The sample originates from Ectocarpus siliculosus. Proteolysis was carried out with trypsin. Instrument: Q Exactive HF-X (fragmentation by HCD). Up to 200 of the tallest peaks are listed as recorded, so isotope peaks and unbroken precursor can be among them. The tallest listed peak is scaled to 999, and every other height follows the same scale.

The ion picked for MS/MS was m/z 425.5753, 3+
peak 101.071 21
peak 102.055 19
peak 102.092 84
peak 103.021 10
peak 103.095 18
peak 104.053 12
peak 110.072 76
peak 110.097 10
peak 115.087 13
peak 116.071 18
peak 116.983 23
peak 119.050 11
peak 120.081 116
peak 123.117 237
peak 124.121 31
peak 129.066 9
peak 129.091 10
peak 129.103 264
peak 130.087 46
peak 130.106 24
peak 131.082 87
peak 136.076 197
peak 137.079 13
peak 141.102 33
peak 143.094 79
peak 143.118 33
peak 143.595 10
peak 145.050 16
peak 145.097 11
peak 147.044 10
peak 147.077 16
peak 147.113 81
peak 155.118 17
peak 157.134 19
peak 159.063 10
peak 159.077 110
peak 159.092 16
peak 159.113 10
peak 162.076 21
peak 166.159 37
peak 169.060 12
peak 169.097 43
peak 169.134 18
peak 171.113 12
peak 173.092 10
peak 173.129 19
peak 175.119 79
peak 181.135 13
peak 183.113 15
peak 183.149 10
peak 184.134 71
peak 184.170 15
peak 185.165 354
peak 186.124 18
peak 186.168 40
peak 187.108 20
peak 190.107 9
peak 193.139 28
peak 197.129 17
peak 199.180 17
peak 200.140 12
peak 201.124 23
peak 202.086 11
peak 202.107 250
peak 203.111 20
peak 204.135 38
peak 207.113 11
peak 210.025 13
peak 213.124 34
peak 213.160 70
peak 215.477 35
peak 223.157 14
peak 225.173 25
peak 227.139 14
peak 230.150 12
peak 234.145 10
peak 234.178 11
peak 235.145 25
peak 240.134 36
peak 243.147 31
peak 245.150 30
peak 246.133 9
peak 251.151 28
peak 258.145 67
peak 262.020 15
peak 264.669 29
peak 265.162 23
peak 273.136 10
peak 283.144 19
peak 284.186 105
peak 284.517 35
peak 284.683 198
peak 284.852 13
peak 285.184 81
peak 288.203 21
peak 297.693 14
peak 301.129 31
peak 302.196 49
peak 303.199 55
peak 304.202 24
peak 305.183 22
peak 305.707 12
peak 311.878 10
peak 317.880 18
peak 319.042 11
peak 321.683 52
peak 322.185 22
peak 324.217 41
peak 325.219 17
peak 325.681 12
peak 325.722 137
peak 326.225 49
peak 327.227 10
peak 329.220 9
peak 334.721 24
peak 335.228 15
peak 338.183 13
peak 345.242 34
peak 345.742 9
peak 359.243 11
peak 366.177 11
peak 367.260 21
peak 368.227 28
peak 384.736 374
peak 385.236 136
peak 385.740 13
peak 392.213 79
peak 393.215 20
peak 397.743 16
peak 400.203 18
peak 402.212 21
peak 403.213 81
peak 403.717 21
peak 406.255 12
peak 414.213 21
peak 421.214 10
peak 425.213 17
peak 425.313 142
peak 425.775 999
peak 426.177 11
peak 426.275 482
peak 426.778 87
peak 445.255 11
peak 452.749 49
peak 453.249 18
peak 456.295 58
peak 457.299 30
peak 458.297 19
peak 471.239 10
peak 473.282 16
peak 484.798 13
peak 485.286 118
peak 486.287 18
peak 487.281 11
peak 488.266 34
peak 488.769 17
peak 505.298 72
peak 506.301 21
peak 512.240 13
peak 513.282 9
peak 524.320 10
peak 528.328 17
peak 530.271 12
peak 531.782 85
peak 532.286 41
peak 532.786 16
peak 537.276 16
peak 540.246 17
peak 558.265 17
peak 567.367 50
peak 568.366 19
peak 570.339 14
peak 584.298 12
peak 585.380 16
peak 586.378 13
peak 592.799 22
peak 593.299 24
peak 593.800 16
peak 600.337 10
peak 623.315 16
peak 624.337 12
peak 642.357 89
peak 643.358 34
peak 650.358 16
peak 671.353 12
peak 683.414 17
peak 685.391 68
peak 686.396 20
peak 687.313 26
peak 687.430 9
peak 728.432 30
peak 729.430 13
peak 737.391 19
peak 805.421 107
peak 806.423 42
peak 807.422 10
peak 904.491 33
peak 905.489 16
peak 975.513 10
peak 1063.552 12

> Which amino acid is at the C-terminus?
It is lysine (K).

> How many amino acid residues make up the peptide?
12 amino acid residues.

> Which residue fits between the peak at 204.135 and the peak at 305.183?
Subtraction gives 101.048, which matches the residue mass of threonine (T) (101.048).

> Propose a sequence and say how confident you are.
- LVSAVYHLSTGK (prob. 0.99)

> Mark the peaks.
147.113: y1, 204.135: y2, 305.183: y3, 392.213: y4, 505.298: y5, 642.357: y6, 321.683: y6^2, 805.421: y7, 403.213: y7^2, 904.491: y8, 452.749: y8^2, 488.266: y9^2, 531.782: y10^2, 213.160: b2, 129.103: y1-H2O, 130.087: y1-NH3, 186.124: y2-H2O, 187.108: y2-NH3, 185.165: a2, 240.134: int. VSA-H2O, 258.145: int. VSA, 338.183: int. HLS, 414.213: int. YHL, 471.239: int. AVYH, 513.282: int. VYHL, 110.072: immonium H, 136.076: immonium Y, 130.106: y1-H2O M+1, 137.079: immonium Y M+1, 186.168: a2 M+1, 322.185: y6^2 M+1, 393.215: y4 M+1, 403.717: y7^2 M+1, 453.249: y8^2 M+1, 488.769: y9^2 M+1, 506.301: y5 M+1, 532.286: y10^2 M+1, 532.786: y10^2 M+2, 643.358: y6 M+1, 806.423: y7 M+1, 807.422: y7 M+2, 905.489: y8 M+1

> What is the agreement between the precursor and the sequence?
The deviation from the calculated m/z of 425.5750 is +0.8 ppm.